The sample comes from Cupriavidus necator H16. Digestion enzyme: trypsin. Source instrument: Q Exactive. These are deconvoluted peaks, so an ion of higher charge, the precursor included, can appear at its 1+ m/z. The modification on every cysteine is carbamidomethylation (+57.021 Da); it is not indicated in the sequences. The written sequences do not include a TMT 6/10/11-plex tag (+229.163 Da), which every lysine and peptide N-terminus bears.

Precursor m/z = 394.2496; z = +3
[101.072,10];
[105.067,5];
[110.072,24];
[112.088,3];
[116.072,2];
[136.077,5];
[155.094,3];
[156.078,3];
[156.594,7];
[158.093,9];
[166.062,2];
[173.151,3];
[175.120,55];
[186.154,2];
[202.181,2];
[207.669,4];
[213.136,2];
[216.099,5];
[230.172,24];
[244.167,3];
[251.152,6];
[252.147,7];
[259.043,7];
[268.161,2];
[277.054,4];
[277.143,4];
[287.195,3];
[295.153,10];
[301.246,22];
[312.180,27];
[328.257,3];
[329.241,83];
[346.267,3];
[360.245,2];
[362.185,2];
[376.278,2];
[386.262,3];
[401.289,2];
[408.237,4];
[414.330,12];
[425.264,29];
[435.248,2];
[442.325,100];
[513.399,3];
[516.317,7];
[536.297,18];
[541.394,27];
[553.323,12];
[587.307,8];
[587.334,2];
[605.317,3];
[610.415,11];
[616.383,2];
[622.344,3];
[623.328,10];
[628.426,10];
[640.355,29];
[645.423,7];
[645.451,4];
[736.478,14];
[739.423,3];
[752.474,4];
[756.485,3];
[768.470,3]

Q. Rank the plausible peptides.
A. VIVSQLHR
Posterior probability: 0.99

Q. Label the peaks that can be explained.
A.
- b2, 442.325
- b1, 329.241
- y1, 175.120
- y3, 425.264
- y5, 640.355
- b3, 541.394
- y2, 312.180
- tag ion, 230.172
- imm H, 110.072
- a1, 301.246
- y4-17, 536.297
- a2, 414.330
- y4, 553.323
- b4-18, 610.415
- imm Q, 101.072
- y5-17, 623.328
- b4, 628.426
- y2-17, 295.153
- y1-17, 158.093
- y2^2, 156.594
- int. LH, 251.152
- int. SQ, 216.099
- y3-17, 408.237
- imm R-17, 112.088
- a3, 513.399
- y6, 739.423
- y5-18, 622.344
- b5, 756.485
- y3^2, 213.136

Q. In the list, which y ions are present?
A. y1, y2, y3, y4, y5 and y6.

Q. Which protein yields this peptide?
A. DNA-directed RNA polymerase subunit beta (rpoB, Q0K606), residues 147 to 154.

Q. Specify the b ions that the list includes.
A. b1, b2, b3, b4 and b5.

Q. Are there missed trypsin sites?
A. Count: 0.